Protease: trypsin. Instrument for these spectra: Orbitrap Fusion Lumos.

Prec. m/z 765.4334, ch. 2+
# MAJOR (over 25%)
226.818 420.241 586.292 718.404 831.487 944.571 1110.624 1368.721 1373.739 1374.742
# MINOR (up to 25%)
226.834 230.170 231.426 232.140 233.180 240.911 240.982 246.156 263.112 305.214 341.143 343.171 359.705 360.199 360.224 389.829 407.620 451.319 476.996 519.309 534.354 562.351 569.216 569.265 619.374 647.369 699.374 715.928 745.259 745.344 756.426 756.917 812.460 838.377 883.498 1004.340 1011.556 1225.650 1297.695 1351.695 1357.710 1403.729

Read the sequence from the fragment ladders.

The precursor appears at m/z 765.4334 with charge 2+; its neutral mass is 1528.852 Da.

y-ion series, C-terminus onward, starting at 19.018 (water plus a proton):
y2 246.156: +227.138 = tentatively A + R, or L/I + N, or Q + V, order unknown
y3 360.199: +114.043 = N
y5 586.292: +226.093 = tentatively E + P, order unknown
y6 699.374: +113.082 = L/I
y7 812.460: +113.086 = L/I
y8 883.498: +71.038 = A
y9 1011.556: +128.058 = Q
y10 1110.624: +99.068 = V
Delta (MH+ - last y): 419.24 = D with the terminal +304.21

b ladder, read from the N-terminal end, beginning with a proton (1.007):
b1 420.241: +419.234 = D with the terminal +304.21
b2 519.309: +99.068 = V
b3 647.369: +128.060 = Q
b4 718.404: +71.035 = A
b5 831.487: +113.083 = L/I
b6 944.571: +113.084 = L/I

The steps fix [+304.2071]-DVQALL{226.093}N{227.138}, where a mass stands for residues that they leave open. Leu and Ile weigh the same, so both are written L.

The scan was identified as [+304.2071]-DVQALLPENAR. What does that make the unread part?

PE accounts for the 226.093 gap (calc. 226.095).
AR accounts for the 227.138 gap (calc. 227.138).
Peptide mass: 1528.853 Da (calculated).

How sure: 99%
Matched peaks:
246.156 → y2
360.199 → y3
586.292 → y5
699.374 → y6
812.460 → y7
883.498 → y8
1011.556 → y9
1110.624 → y10
420.241 → b1
519.309 → b2
647.369 → b3
718.404 → b4
831.487 → b5
944.571 → b6
343.171 → y3-NH3
569.265 → y5-NH3
619.374 → a3
756.426 → precursor-H2O(2+)
756.917 → precursor-NH3(2+)
341.143 → internal PEN
305.214 → intact tag